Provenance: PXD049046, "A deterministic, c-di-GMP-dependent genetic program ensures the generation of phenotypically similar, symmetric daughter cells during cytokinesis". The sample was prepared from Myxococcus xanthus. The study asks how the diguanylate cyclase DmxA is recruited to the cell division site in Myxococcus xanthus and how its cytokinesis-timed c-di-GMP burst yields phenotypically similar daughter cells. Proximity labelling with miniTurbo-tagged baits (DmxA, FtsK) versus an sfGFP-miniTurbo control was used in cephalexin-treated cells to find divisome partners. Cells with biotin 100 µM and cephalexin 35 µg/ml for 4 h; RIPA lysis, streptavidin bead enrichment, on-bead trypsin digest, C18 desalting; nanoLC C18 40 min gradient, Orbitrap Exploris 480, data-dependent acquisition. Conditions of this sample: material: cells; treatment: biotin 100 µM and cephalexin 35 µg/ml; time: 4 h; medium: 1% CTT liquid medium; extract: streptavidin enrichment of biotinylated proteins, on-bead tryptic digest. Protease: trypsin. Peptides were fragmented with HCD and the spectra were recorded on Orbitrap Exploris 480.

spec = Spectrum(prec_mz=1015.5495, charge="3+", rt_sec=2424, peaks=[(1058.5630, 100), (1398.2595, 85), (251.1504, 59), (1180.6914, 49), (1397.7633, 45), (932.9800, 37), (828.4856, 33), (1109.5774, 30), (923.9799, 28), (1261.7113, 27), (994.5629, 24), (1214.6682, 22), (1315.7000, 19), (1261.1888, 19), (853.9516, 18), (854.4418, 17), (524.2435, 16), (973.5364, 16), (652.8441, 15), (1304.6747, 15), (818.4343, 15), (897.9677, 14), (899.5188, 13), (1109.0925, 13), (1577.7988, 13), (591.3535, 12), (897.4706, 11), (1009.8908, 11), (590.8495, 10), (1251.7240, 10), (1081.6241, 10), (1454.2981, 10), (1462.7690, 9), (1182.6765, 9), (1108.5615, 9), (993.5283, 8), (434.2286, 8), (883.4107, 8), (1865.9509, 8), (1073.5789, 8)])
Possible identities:
* HISGEPFDVLRGDVIASAPALAPALLSEAK (0.90)
Mods: none | Chemical formula: C137H222N36O42 | Monoisotopic mass: 3043.6342 Da | Precursor error: -2.5 ppm | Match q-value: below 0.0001 | Observed mass: 3043.627 Da | Residues whose order the peaks leave open: S3-E5, P6-D8, V9-I15, P19-L21, P23-L26, S27-K30
What each peak is: [(1398.2595, "y28^2 isotope"), (251.1504, "b2"), (1180.6914, "y12"), (1397.7633, "y28^2"), (932.9800, "b18^2"), (828.4856, "y8"), (923.9799, "b18-H2O^2"), (1261.1888, "y25^2"), (853.9516, "b16^2"), (524.2435, "b5"), (818.4343, "b15^2"), (897.9677, "b17^2 isotope"), (899.5188, "y9"), (1109.0925, "b22^2"), (591.3535, "y12^2 isotope"), (897.4706, "b17^2"), (1009.8908, "parent-NH3^3"), (590.8495, "y12^2"), (1251.7240, "y13"), (1081.6241, "y22^2"), (1454.2981, "y29^2"), (434.2286, "y4"), (883.4107, "b8"), (1073.5789, "b21^2")]
Apparently also in the isolation window: VLLQDFTGVPAVVDLAAM[+15.9949]R (2+), giving b9 973.5364, y10 1058.5630, y13 1315.7000, y14 1462.7690, y15 1577.7988